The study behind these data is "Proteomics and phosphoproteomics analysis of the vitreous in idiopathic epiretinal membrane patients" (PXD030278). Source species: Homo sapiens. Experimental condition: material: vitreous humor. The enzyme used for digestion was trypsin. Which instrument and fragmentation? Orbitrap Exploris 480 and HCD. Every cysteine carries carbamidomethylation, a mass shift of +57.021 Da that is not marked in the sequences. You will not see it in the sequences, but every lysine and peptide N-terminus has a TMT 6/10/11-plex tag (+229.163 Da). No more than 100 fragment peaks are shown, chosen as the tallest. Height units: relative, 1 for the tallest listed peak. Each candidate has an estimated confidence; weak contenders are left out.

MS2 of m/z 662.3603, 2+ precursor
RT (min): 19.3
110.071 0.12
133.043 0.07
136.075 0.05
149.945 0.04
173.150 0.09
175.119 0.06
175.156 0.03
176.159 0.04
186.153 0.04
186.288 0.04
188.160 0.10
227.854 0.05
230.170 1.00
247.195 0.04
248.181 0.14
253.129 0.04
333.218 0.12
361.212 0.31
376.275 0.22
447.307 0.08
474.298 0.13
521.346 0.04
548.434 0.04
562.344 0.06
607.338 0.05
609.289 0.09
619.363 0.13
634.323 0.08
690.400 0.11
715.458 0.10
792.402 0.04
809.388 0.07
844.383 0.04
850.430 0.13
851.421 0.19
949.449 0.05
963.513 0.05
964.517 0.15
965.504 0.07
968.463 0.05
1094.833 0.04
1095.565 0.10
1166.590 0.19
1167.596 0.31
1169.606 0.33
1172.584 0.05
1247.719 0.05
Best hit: MICAGGEK, secure
Elemental formula: C50[13C]8H100N12[15N]2O16S2
Error: -2.4 ppm
Matched intensity: 44%
Cleavages seen: 6 of 7
Source protein: Complement C1s subcomponent (C1S, P09871)
Measured neutral mass: 1322.706 Da
Cleavage: one end was not made by the enzyme
Order not fixed by the main ion series: G6-E7
Labelled peaks: imm. C(cam) 133.043, tag ion 230.170, a1 333.218, b1 361.212, y1 376.275, b2 474.298, y3 562.344, y4 619.363, b3 634.323, y5 690.400, y6 850.430, y7 963.513